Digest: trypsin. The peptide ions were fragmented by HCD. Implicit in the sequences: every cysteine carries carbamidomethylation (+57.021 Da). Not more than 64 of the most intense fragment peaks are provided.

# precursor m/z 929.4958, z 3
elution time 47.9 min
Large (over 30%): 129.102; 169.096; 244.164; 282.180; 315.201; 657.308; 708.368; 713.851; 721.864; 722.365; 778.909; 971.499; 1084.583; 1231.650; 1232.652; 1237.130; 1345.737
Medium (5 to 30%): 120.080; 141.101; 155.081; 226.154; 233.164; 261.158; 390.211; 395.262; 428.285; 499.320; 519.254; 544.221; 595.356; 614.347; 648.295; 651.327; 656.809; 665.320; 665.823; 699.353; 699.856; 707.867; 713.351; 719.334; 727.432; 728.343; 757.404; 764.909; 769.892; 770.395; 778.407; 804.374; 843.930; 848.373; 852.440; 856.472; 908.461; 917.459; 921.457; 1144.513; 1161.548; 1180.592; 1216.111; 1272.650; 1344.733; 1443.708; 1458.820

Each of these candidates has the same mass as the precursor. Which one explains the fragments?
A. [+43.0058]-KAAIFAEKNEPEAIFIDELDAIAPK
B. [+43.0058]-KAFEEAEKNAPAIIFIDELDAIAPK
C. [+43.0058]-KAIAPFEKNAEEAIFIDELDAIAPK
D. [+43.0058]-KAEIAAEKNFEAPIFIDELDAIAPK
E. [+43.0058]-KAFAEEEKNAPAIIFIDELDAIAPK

Pick B, [+43.0058]-KAFEEAEKNAPAIIFIDELDAIAPK. b and y ions matched to peaks: 16 for A, 21 for B, 16 for C, 14 for D and 19 for E.

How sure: confident, 99%
Peaks accounted for: imm F 120.080 | y1-H2O 129.102 | internal-AP-CO 141.101 | internal-AP 169.096 | y2-H2O 226.154 | internal-IF-CO 233.164 | y2 244.164 | internal-IF 261.158 | internal-PAI 282.180 | y3 315.201 | b3 390.211 | internal-PAII 395.262 | y4 428.285 | y5 499.320 | b4 519.254 | y6 614.347 | b5 648.295 | b12-NH3^2 656.809 | b12^2 665.320 | b12^2 iso1 665.823 | b13-NH3^2 713.351 | b6 719.334 | b13^2 721.864 | b13^2 iso1 722.365 | y7 727.432 | b14-NH3^2 769.892 | b14^2 778.407 | b7 848.373 | y8 856.472 | y9 971.499 | y10 1084.583 | b10-NH3 1144.513 | b10 1161.548 | y11 1231.650 | y11 iso1 1232.652 | y23^2 1272.650 | y12 1344.733 | y12 iso1 1345.737